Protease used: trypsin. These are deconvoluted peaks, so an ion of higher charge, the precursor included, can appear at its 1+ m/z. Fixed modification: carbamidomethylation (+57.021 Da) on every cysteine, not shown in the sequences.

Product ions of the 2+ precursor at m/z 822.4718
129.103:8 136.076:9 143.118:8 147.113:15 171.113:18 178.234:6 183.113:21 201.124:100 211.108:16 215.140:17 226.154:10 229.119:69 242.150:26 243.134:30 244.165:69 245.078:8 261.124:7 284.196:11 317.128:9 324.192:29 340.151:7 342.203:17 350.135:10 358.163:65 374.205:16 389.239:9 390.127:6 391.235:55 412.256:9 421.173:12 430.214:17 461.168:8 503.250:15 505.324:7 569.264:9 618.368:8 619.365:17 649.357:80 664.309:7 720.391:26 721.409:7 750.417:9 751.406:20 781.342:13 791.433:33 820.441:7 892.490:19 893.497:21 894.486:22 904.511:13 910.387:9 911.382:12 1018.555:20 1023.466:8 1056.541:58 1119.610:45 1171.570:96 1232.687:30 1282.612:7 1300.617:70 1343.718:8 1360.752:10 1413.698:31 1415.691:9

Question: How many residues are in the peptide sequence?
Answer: 15 residues.

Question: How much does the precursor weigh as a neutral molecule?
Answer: It comes to 1642.929 Da, via (m/z − 1.00728) × 2.

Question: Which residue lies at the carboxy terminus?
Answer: K (lysine).

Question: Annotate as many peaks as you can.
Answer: y1+ +K (147.113) | y3+ +LE (389.239) | y5+ +PY (649.357) | y6+ +A (720.391) | y7+ +A (791.433) | y8+ +L (904.511) | y9+ +N (1018.555) | y10+ +T (1119.610) | y11+ +L (1232.687) | y12+ +Q (1360.752) | b2+ +AV (171.113) | b3+ +I (284.196) | b4+ +Q (412.256) | y1-H2O+ (129.103) | y12-NH3+ (1343.718) | a2+ (143.118) | internal PYL (374.205) | internal PYLE (503.250) | imm. Y (136.076)

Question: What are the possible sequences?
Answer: AVIQLTNLAAPYLEK
Match confidence: high, 99%

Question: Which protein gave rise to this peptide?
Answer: Uncharacterized protein LOC113502778 (LOC113502778, A0A7E5WHN7, Trichoplusia ni), residues 117 to 131.